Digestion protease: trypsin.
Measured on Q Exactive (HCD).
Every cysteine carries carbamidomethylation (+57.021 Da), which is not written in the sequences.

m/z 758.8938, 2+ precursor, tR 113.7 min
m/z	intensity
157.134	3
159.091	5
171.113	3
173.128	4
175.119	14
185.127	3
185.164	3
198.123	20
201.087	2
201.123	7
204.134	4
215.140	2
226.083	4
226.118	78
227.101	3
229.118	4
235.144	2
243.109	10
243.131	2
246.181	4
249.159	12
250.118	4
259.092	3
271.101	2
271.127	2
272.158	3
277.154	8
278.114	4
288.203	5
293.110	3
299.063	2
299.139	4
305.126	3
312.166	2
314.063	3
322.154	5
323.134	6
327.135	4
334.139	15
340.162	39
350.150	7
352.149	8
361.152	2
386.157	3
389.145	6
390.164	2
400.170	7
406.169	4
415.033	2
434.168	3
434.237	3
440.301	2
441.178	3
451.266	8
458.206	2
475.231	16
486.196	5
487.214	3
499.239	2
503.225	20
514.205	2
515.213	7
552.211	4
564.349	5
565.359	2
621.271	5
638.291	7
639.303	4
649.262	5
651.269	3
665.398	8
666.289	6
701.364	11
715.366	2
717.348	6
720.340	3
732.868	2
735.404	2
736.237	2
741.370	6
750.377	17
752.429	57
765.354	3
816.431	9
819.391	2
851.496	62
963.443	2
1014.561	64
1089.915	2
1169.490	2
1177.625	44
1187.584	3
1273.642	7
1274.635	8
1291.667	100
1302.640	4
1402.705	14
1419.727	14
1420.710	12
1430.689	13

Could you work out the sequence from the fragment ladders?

Precursor neutral mass is 1515.773 Da (m/z 758.8938, charge state 2+).

y series, read from the C-terminus, starting from water plus a proton (19.018):
y1 175.119: +156.101 = R
y2 288.203: +113.084 = L/I
y3 451.266: +163.063 = Y
y4 564.349: +113.083 = L/I
y5 665.398: +101.049 = T
y6 752.429: +87.031 = S
y7 851.496: +99.067 = V
y8 1014.561: +163.065 = Y
y9 1177.625: +163.064 = Y
y10 1291.667: +114.042 = N
y11 1419.727: +128.060 = Q
Gap between the last y ion and the whole peptide (MH+): 97.05 = P

b series (read from the N-terminus; start 1.007, a proton):
b2 226.118: +225.111 = a gap, perhaps P + Q
b3 340.162: +114.044 = N
b4 503.225: +163.063 = Y
b5 666.289: +163.064 = Y
b6 765.354: +99.065 = V

Assigned peptide PQNYYVSTLYLR, theoretical mass 1515.772 Da. The masses do not tell L from I, so that choice is not read from the ladders.

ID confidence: 0.99
Labelled peaks:
y10 1291.67
b2 226.12
y8 1014.56
y7 851.50
y6 752.43
y9 1177.63
b3 340.16
a2 198.12
b4 503.23
prec-NH3^2 750.38
a4 475.23
y11-NH3 1402.71
y1 175.12
y11 1419.73
LY-CO internal 249.16
y11-H2O^2 701.36
QN internal 243.11
y3 451.27
y10-NH3 1274.64
LY internal 277.15
y5 665.40
a5 638.29
b3-NH3 323.13
b5 666.29
y2 288.20
b5-NH3 649.26
y4 564.35
b3-H2O 322.15
b4-NH3 486.20
YY internal 327.14
QNY internal 406.17
YY-CO internal 299.14
NY internal 278.11
NY-CO internal 250.12
NYY internal 441.18
y3-NH3 434.24
b6 765.35
y6-NH3 735.40
a3 312.17
TL internal 215.14